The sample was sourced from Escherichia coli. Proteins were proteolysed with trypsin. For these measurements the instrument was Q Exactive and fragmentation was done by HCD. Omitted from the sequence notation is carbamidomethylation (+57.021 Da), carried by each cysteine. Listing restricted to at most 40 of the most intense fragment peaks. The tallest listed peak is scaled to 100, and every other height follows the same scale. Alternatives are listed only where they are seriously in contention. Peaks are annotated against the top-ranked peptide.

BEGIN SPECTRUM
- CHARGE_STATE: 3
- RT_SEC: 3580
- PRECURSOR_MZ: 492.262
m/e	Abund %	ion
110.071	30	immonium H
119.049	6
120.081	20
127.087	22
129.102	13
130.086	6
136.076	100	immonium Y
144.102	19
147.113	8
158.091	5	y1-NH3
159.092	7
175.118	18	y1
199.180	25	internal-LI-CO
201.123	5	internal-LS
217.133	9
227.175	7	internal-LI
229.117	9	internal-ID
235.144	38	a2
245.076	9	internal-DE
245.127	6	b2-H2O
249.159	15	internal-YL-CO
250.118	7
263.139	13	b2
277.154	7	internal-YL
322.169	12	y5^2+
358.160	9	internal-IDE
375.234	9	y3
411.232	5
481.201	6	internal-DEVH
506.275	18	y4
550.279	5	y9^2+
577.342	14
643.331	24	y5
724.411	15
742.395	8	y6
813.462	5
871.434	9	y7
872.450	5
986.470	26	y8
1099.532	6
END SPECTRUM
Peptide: VYLIDEVHMLSR [confident, 99%]
Formula: C66H107N17O19S
Monoisotopic mass: 1473.7650 Da
Matched intensity: 71%
Bonds covered: 9 of 11
Neutral mass: 1473.764 Da
Residues whose order the peaks leave open: V1-Y2, L10-S11